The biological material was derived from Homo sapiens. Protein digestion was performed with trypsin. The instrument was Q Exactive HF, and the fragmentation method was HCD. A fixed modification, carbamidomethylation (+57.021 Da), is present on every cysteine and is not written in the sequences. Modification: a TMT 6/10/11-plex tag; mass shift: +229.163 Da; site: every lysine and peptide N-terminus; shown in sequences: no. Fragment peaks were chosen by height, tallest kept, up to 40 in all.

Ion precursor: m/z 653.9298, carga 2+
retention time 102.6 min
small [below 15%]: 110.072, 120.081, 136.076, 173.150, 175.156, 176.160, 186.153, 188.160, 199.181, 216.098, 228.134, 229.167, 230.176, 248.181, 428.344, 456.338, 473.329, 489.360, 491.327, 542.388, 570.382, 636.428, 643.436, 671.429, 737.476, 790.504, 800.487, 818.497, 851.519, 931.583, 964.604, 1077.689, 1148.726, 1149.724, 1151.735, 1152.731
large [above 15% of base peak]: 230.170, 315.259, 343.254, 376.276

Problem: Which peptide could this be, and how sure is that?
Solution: IINTFLK (confidence 99%)

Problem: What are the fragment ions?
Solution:
ion	m/z
imm F	120.081
int(NT)	216.098
int(IN)	228.134
cleaved tag	230.170
a1	315.259
b1	343.254
y1	376.276
a2	428.344
b2	456.338
y2	489.360
a3	542.388
b3	570.382
y3	636.428
a4	643.436
b4	671.429
y4	737.476
a5	790.504
b5-H2O	800.487
b5	818.497
y5	851.519
b6	931.583
y6	964.604

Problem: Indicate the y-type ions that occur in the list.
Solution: y1, y2, y3, y4, y5 and y6.

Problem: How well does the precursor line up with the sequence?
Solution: The calculated m/z comes out at 653.9286, for an error of +1.9 ppm.